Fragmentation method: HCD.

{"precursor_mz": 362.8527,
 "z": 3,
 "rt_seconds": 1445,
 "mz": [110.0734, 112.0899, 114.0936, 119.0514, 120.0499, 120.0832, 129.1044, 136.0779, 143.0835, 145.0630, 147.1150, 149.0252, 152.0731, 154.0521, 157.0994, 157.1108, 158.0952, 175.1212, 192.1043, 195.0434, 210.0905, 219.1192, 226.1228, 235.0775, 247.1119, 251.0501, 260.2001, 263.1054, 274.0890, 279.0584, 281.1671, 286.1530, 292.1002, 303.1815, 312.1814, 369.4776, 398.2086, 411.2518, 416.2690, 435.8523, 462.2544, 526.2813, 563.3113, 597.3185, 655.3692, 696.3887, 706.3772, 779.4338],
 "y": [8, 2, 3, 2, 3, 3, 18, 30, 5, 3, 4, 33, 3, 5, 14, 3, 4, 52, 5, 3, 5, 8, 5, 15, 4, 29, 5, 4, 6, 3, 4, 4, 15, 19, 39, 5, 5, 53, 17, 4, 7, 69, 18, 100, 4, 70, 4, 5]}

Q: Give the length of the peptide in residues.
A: The peptide is 10 residues long.

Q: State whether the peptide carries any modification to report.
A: Yes (oxidation on M4).

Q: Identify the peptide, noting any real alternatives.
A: VGSM(+15.99)VADVHR
Conf.: confident

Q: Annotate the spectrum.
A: 110.0734 (immonium H); 112.0899 (immonium R-17); 129.1044 (a2); 145.0630 (GS internal); 157.0994 (b2); 157.1108 (y1-18); 158.0952 (y1-17); 175.1212 (y1); 226.1228 (b3-18); 235.0775 (SM(+15.99) internal); 274.0890 (GSM(+15.99)-18 internal); 292.1002 (GSM(+15.99) internal); 312.1814 (y2); 411.2518 (y3); 526.2813 (y4); 597.3185 (y5); 696.3887 (y6)

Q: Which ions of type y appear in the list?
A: y1, y2, y3, y4, y5 and y6.